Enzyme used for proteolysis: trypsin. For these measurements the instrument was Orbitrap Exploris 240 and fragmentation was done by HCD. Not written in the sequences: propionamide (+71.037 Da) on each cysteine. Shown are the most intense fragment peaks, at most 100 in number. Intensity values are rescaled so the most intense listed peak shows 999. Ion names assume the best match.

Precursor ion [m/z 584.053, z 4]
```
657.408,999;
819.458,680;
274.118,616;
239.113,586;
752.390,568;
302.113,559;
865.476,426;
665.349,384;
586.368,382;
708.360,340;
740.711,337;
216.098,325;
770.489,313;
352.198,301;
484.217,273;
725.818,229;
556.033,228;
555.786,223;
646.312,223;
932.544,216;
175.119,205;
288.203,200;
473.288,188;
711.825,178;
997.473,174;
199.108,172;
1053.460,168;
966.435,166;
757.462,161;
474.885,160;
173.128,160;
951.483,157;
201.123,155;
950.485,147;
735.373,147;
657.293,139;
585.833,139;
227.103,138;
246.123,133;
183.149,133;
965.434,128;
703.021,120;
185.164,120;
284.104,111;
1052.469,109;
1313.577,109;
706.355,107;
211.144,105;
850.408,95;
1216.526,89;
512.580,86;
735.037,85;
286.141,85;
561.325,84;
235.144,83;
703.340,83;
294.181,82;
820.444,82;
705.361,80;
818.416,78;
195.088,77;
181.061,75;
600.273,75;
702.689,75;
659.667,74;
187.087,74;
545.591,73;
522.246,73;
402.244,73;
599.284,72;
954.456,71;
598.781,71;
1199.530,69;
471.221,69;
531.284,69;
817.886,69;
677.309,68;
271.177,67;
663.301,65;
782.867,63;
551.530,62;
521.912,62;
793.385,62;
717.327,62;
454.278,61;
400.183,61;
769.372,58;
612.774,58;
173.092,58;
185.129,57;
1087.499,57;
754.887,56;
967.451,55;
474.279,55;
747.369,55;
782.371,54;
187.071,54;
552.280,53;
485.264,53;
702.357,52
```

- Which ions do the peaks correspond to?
  175.119,y1
183.149,a2
211.144,b2
402.244,y3
454.278,y8^2
473.288,y4
521.912,b13^3
522.246,b13^3 13C
555.786,y19^4
556.033,y19^4 13C
586.368,y5
657.408,y6
665.349,y17^3
706.355,y12^2
708.360,y18^3
740.711,y19^3
754.887,y13^2
770.489,y7
782.371,b13^2
782.867,b13^2 13C

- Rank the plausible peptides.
    LPESERLPCSENHLALALNR, fairly confident